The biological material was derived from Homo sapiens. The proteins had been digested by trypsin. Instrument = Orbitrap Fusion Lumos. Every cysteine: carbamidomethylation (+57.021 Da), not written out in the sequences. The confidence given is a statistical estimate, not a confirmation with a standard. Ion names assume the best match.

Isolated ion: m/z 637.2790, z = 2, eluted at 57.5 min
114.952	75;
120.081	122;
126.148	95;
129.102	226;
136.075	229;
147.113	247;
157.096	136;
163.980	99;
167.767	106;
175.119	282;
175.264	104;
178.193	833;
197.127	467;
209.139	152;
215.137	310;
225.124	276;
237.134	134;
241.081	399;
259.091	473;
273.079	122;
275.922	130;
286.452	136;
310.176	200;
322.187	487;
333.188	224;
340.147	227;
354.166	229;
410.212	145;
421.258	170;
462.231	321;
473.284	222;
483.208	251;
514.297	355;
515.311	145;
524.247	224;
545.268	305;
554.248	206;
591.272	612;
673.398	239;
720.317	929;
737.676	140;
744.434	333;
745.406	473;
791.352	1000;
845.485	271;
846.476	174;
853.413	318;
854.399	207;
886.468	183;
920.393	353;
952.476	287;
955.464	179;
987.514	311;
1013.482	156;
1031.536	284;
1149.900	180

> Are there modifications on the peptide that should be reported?
Yes, record cyclisation to pyroglutamate on the N-terminus.

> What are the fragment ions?
175.12 is y1; 333.19 is y3; 462.23 is y4; 591.27 is y5; 720.32 is y6; 791.35 is y7; 920.39 is y8; 225.12 is b2; 354.17 is b3; 483.21 is b4; 554.25 is b5; 197.13 is a2

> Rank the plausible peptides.
(-17.03)-QLEEAEEEASR
Assignment confidence: 99%

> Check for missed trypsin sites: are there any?
None were missed.